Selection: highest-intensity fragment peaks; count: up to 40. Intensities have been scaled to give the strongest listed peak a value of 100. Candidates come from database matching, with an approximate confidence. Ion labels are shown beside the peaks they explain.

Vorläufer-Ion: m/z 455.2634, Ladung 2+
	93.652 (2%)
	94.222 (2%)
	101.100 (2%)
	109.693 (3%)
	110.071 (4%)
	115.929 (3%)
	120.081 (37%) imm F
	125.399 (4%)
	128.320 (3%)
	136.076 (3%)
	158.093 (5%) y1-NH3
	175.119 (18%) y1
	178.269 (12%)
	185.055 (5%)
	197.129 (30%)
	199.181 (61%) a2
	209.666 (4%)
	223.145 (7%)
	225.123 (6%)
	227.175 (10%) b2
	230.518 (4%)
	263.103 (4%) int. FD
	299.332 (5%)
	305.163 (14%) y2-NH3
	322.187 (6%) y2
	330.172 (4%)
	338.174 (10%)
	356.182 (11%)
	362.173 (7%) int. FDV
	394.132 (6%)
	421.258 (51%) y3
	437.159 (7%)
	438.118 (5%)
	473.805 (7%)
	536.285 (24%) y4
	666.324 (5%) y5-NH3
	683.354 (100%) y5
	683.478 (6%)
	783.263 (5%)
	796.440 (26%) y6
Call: LLFDVFR (confidence 99%)
PTMs: none
Molecular formula: C45H68N10O10
Calculated monoisotopic mass: 908.5120 Da
Error: +0.3 ppm
Matched intensity: 70%
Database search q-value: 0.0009
Taxon: Mus musculus

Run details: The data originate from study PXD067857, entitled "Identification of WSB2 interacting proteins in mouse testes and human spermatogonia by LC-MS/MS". The study covers Homo sapiens and Mus musculus. Proteolysis was carried out with trypsin. Mass spectrometer used: Orbitrap Fusion Lumos. Multiply charged fragments may be listed at their singly charged m/z, since the data were charge-deconvoluted.